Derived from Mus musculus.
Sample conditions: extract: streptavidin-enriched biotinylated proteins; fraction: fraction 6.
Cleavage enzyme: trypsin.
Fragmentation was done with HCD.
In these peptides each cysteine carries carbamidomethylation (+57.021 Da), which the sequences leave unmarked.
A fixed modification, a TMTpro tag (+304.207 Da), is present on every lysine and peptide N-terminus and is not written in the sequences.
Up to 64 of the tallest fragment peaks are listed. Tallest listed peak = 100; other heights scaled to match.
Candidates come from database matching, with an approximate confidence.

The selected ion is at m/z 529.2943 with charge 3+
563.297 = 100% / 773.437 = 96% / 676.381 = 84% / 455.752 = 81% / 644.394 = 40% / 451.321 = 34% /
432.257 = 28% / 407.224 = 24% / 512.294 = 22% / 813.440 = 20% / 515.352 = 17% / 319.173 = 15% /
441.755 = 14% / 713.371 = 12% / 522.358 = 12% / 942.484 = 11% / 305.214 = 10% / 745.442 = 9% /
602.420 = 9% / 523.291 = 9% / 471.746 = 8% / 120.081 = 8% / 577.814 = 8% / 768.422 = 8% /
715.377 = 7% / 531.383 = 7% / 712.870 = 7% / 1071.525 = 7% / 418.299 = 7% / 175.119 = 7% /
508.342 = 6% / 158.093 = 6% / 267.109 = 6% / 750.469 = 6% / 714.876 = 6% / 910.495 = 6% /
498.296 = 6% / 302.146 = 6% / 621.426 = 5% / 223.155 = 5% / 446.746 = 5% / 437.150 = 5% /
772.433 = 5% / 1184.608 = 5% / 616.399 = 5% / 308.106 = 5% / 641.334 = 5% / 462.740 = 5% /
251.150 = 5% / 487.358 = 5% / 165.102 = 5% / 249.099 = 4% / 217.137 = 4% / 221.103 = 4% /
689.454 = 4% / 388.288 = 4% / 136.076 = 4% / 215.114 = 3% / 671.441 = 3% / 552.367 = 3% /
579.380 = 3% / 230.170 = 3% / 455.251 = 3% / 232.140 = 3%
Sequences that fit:
- PLEEHLMISGR (confidence 0.99)
Modified residues: only the fixed ones | Elemental formula: C63[13C]7H117N17[15N]2O20S | From protein: Rho GTPase-activating protein 44 (Arhgap44, Q5SSM3)
Labelled peaks: y1-NH3 = 158.093; y1 = 175.119; y2-NH3 = 215.114; internal-HL-CO = 223.155; y2 = 232.140; internal-EH-H2O = 249.099; internal-HL = 251.150; internal-EH = 267.109; y3-NH3 = 302.146; cleaved tag = 305.214; y3 = 319.173; y7^2 = 407.224; y4 = 432.257; b5-H2O^2 = 446.746; b5^2 = 455.752; y8-H2O^2 = 462.740; y8^2 = 471.746; a2 = 487.358; b6^2 = 512.294; b2 = 515.352; precursor-H2O^3 = 523.291; y5 = 563.297; b7^2 = 577.814; a3 = 616.399; b3 = 644.394; y6 = 676.381; a4 = 745.442; b4 = 773.437; y7 = 813.440; b5 = 910.495; y8 = 942.484; y9 = 1071.525; y10 = 1184.608